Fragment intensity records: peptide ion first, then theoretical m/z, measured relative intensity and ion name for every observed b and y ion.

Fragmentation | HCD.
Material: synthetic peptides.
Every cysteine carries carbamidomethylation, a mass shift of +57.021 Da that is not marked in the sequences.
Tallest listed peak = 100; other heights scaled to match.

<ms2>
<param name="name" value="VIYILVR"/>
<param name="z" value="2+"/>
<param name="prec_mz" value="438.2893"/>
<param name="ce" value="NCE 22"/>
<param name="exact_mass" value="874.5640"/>
<moz>175.119 213.160 274.187 332.213 376.223 387.271 388.755 489.307 500.355 663.419 776.503</moz>
<relInt>2 25 2 5 4 10 1 2 12 100 6</relInt>
<annotation>"y1" "b2" "y2" "y5^2" "b3" "y3" "y6^2" "b4" "y4" "y5" "y6"</annotation>
</ms2>

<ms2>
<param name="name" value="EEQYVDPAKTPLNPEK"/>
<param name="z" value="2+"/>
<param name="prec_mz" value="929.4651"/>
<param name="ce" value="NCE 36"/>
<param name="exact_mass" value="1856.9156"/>
<moz>147.113 259.092 276.155 373.208 387.151 487.251 547.814 550.214 649.283 697.388 736.393 798.436 926.531 997.568 1094.620 1161.542 1209.647 1308.716 1485.722</moz>
<relInt>18 18 14 100 77 33 12 23 3 97 8 33 13 10 90 9 32 10 3</relInt>
<annotation>"y1" "b2" "y2" "y3" "b3" "y4" "y10^2" "b4" "b5" "y6" "y13^2" "y7" "y8" "y9" "y10" "b10" "y11" "y12" "b13"</annotation>
</ms2>

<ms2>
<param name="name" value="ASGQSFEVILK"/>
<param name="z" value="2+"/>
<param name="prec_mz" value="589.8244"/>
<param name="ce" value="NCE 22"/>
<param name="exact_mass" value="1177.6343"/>
<moz>147.113 159.076 216.098 260.197 344.156 373.281 431.188 472.349 482.279 510.790 554.306 578.257 601.392 707.299 748.460 806.368 835.492 919.452 963.551 1020.572 1032.536 1107.604</moz>
<relInt>34 64 4 42 47 29 14 16 22 37 44 5 27 4 38 7 100 9 9 41 6 4</relInt>
<annotation>"y1" "b2" "b3" "y2" "b4" "y3" "b5" "y4" "y8^2" "y9^2" "y10^2" "b6" "y5" "b7" "y6" "b8" "y7" "b9" "y8" "y9" "b10" "y10"</annotation>
</ms2>

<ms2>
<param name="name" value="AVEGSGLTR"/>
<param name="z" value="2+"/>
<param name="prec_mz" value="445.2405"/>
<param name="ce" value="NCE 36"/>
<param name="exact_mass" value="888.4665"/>
<moz>171.113 175.119 276.167 300.155 389.251 446.272 533.304 590.326 719.368 818.437</moz>
<relInt>26 15 14 1 6 13 11 61 100 2</relInt>
<annotation>"b2" "y1" "y2" "b3" "y3" "y4" "y5" "y6" "y7" "y8"</annotation>
</ms2>

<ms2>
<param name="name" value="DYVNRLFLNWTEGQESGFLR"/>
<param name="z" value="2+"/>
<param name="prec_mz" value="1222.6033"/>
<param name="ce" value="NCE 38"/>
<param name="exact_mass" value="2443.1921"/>
<moz>175.119 279.098 378.166 492.293 579.325 648.310 761.394 893.448 908.462 1021.547 1022.490 1123.538 1135.589 1165.090 1309.617 1423.660 1536.744</moz>
<relInt>94 44 10 13 77 14 10 55 10 12 32 15 13 100 14 28 31</relInt>
<annotation>"y1" "b2" "b3" "y4" "y5" "b5" "b6" "y8" "b7" "b8" "y9" "y10" "b9" "y19^2" "y11" "y12" "y13"</annotation>
</ms2>

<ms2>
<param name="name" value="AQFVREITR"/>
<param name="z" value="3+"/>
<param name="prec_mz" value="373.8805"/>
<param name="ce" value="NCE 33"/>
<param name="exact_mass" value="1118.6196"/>
<moz>175.119 200.103 276.167 337.701 387.235 389.251 460.769 518.293 524.799</moz>
<relInt>26 11 8 8 21 11 100 19 26</relInt>
<annotation>"y1" "b2" "y2" "y5^2" "y6^2" "y3" "y7^2" "y4" "y8^2"</annotation>
</ms2>

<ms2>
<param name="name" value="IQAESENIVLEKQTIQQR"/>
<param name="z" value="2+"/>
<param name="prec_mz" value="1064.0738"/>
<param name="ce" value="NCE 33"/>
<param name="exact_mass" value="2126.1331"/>
<moz>175.119 242.150 303.178 313.187 431.236 442.230 529.262 544.320 621.862 645.368 658.304 678.404 735.425 772.347 773.426 799.947 843.463 885.431 901.521 907.984 943.503 984.500 1007.532 1030.564 1097.584 1143.648 1242.716 1355.801 1469.844 1482.780 1598.886 1685.918 1885.998</moz>
<relInt>16 48 11 28 28 15 2 12 2 35 7 2 7 23 44 5 20 26 59 9 36 11 10 61 2 92 100 23 17 2 6 7 6</relInt>
<annotation>"y1" "b2" "y2" "b3" "y3" "b4" "b5" "y4" "y10^2" "y5" "b6" "y11^2" "y12^2" "b7" "y6" "y13^2" "y14^2" "b8" "y7" "y15^2" "y16^2" "b9" "y17^2" "y8" "b10" "y9" "y10" "y11" "y12" "b13" "y13" "y14" "y16"</annotation>
</ms2>

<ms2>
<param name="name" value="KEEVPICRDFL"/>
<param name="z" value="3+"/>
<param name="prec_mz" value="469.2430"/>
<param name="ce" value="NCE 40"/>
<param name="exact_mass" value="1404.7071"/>
<moz>132.102 258.145 279.170 387.187 460.737 486.256 550.298 564.279 583.309 696.393 710.329 823.413 920.466</moz>
<relInt>22 22 3 19 2 80 11 4 14 2 100 21 6</relInt>
<annotation>"y1" "b2" "y2" "b3" "y7^2" "b4" "y4" "b9^2" "b5" "b6" "y5" "y6" "y7"</annotation>
</ms2>

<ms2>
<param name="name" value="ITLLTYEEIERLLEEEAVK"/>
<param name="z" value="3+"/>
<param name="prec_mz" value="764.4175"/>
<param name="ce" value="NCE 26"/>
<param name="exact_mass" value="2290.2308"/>
<moz>147.113 215.139 246.181 317.218 328.223 441.307 446.261 542.355 543.811 575.304 681.369 704.346 729.396 737.911 793.917 817.430 875.449 925.973 982.515 1039.057 1089.581</moz>
<relInt>2 20 2 1 10 4 2 2 2 2 5 3 4 2 11 2 35 100 71 99 43</relInt>
<annotation>"y1" "b2" "y2" "y3" "b3" "b4" "y4" "b5" "y9^2" "y5" "b11^2" "y6" "y12^2" "b12^2" "y13^2" "y7" "y14^2" "y15^2" "y16^2" "y17^2" "y18^2"</annotation>
</ms2>

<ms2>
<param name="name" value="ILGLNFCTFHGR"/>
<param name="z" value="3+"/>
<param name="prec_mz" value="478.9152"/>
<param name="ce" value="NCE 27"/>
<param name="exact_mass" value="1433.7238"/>
<moz>175.119 227.175 232.140 284.197 369.199 389.177 462.711 516.268 519.732 576.274 604.785 617.315 661.327 777.346 924.414 1038.457</moz>
<relInt>2 18 13 6 12 4 8 9 33 10 100 17 37 27 17 11</relInt>
<annotation>"y1" "b2" "y2" "b3" "y3" "y6^2" "y7^2" "y4" "y8^2" "y9^2" "y10^2" "y5" "y11^2" "y6" "y7" "y8"</annotation>
</ms2>

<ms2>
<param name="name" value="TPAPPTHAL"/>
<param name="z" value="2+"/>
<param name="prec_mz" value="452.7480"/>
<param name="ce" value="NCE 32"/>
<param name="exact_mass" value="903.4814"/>
<moz>132.102 199.108 203.139 269.653 270.145 318.179 340.198 351.682 367.198 402.224 538.298 565.298 635.351 706.388 803.441</moz>
<relInt>7 35 5 2 16 42 11 4 2 6 26 3 100 16 2</relInt>
<annotation>"y1" "b2" "y2" "y5^2" "b3" "y6^2" "y3" "b7^2" "b4" "y8^2" "y5" "b6" "y6" "y7" "y8"</annotation>
</ms2>

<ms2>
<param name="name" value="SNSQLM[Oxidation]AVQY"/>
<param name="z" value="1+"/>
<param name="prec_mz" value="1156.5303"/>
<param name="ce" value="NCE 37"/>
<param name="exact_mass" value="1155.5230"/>
<moz>182.081 202.082 289.114 310.140 417.173 530.257 677.292 748.329</moz>
<relInt>5 100 57 11 43 42 9 5</relInt>
<annotation>"y1" "b2" "b3" "y2" "b4" "b5" "b6" "b7"</annotation>
</ms2>

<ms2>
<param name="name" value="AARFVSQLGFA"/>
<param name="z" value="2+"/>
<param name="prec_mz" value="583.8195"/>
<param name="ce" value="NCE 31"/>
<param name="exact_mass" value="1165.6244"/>
<moz>237.123 273.163 294.145 299.183 380.709 407.229 437.251 446.251 465.761 545.319 632.352 760.410 873.494 930.516 1077.584</moz>
<relInt>48 1 10 4 10 7 8 2 13 16 7 47 33 100 2</relInt>
<annotation>"y2" "b5^2" "y3" "b3" "b7^2" "y4" "b8^2" "b4" "b9^2" "b5" "b6" "b7" "b8" "b9" "b10"</annotation>
</ms2>

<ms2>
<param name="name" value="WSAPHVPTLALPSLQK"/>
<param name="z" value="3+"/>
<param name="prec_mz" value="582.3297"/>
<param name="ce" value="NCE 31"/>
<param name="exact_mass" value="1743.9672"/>
<moz>147.113 274.119 275.171 286.674 290.137 339.672 343.216 388.255 435.276 438.722 475.287 495.264 530.782 534.327 572.340 579.267 587.324 678.336 685.424 700.917 756.461 779.951 869.545 876.436 970.593 989.520 1060.557 1067.646 1166.714 1173.641</moz>
<relInt>7 3 6 16 6 2 2 4 2 2 7 4 2 16 100 9 10 13 20 4 24 6 15 7 7 8 17 38 2 1</relInt>
<annotation>"y1" "b2" "y2" "y5^2" "b5^2" "b6^2" "y6^2" "y3" "y8^2" "b8^2" "y4" "b9^2" "b10^2" "y10^2" "y5" "b5" "b11^2" "b6" "y6" "y13^2" "y7" "y15^2" "y8" "b8" "y9" "b9" "b10" "y10" "y11" "b11"</annotation>
</ms2>